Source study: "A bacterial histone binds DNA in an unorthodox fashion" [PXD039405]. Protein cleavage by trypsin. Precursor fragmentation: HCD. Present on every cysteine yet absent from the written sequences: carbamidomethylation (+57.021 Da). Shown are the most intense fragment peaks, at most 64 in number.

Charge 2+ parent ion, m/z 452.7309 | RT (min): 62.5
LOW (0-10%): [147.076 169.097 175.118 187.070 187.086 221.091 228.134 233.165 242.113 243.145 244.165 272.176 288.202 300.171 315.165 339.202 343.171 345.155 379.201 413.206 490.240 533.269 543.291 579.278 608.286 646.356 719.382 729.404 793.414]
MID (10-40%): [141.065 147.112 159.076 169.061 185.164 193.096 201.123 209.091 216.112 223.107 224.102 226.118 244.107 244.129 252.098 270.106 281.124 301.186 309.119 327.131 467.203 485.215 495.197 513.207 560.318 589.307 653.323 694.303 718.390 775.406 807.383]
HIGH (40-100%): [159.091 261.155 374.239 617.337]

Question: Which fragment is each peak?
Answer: y1 +K = 147.112, y2 +N = 261.155, y3 +L = 374.239, y4 +W = 560.318, y5 +G = 617.337, y6 +T = 718.390, y7 +G = 775.406, b2 +EG = 187.070, y2-H2O = 243.145, y2-NH3 = 244.129, y4-NH3 = 543.291, y7-H2O^2+ = 379.201, b2-H2O = 169.061, b3-H2O = 270.106, b4-H2O = 327.131, b5-H2O = 513.207, a2 = 159.076, GW-CO internal = 216.112, LN internal = 228.134, GW internal = 244.107, WL-CO internal = 272.176, WL internal = 300.171, TGW internal = 345.155, imm. W = 159.091

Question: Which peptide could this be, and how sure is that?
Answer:
1) EGTGWLNK (confidence 99%)

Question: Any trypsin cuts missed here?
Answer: No missed sites.

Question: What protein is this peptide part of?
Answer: NADH-quinone oxidoreductase subunit F (B9G79_03945, A0A1Z3N5N7, Bdellovibrio bacteriovorus), residues 350 to 357; it is shared, with other genes numbering 2.

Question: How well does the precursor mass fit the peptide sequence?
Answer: Calculated m/z: 452.7298; error: +2.4 ppm.